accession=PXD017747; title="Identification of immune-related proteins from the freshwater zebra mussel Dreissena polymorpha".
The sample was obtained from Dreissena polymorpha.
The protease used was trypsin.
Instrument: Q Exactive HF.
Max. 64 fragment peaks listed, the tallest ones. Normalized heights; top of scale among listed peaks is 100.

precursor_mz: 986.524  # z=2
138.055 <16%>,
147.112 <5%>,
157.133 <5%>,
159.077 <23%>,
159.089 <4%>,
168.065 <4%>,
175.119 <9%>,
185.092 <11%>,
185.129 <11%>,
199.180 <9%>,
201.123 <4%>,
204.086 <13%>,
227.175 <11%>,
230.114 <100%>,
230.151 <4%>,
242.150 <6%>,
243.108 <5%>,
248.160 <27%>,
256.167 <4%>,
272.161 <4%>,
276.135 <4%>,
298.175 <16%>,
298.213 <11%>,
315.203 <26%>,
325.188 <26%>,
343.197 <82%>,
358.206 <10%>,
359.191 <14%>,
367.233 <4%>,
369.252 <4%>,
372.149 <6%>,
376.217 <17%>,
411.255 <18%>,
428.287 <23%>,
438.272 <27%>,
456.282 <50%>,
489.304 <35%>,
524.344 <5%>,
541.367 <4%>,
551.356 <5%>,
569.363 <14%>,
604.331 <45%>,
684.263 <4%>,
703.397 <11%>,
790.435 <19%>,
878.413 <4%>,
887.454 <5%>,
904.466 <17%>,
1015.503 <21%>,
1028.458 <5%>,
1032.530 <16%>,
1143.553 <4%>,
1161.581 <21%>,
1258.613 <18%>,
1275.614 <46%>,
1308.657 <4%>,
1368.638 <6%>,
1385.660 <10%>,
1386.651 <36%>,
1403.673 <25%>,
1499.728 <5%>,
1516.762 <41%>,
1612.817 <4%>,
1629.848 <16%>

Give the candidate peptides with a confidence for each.
SAALLLQNEQNSVDLQTK
Confidence: secure

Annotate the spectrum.
y1 147.112
int AL-CO 157.133
b2 159.077
int AL 185.129
int LL-CO 199.180
int LL 227.175
b3 230.114
y2-H2O 230.151
int LQ 242.150
int QN 243.108
y2 248.160
int AAL 256.167
int ALL 298.213
a4 315.203
b4-H2O 325.188
b4 343.197
y3-H2O 358.206
y3-NH3 359.191
int AALL 369.252
int QNE 372.149
y3 376.217
a5 428.287
b5-H2O 438.272
b5 456.282
y4 489.304
a6 541.367
b6-H2O 551.356
b6 569.363
y5 604.331
y6 703.397
y7 790.435
y8-NH3 887.454
y8 904.466
y9-NH3 1015.503
y9 1032.530
y10-H2O 1143.553
y10 1161.581
y11 1275.614
y12-H2O 1385.660
y12-NH3 1386.651
y12 1403.673
y13-NH3 1499.728
y13 1516.762
y14-NH3 1612.817
y14 1629.848

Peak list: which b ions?
b2, b3, b4, b5 and b6.